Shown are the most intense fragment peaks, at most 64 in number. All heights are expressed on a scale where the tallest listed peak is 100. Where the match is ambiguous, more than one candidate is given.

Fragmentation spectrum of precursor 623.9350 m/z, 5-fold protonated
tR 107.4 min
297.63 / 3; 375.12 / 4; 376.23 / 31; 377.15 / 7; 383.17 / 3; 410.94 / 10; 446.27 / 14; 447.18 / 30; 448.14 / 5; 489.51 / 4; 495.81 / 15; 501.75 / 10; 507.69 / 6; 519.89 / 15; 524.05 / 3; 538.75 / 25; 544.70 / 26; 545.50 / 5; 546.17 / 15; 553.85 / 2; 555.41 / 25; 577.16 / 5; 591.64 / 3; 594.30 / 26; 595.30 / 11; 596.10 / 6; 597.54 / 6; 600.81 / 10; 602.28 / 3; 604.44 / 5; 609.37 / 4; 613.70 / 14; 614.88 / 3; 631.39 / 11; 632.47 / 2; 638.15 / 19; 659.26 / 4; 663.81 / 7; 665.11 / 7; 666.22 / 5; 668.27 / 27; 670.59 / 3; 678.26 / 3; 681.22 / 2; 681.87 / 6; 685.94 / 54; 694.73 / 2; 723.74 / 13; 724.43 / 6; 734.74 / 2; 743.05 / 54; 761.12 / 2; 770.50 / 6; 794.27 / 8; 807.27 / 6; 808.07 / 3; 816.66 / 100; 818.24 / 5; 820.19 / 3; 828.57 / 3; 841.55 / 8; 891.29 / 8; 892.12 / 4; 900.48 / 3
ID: [TMT6plex]-DYTRPDLPSGDGQPALDPAIAAAFAK[TMT6plex]
Confidence: almost certain
Modified residues: a TMT 6/10/11-plex tag on the N-terminus and a TMT 6/10/11-plex tag on K26
Monoisotopic mass: 3114.6392 Da
Bond coverage: 8 of 25
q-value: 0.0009
Protein: Polypyrimidine tract-binding protein 2 (Ptbp2, Q91Z31)
Position in protein: 271-296
Organism: Mus musculus
Neutral mass: 3114.639 Da
Labelled peaks: 376.23 -> y1, 447.18 -> y2, 594.30 -> y3, 743.05 -> y13^2, 609.37 -> b3, 546.17 -> b7^2, 638.15 -> b9^2, 723.74 -> b11^2, 816.66 -> b13^2, 377.15 -> y1 M+1, 448.14 -> y2 M+1, 595.30 -> y3 M+1

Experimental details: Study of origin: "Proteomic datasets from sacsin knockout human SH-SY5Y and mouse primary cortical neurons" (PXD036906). The sample was prepared from Mus musculus. Cleavage enzyme: trypsin. Note that fragmentation was by CID. MS2 resolution: low (0.5 m/z tolerance).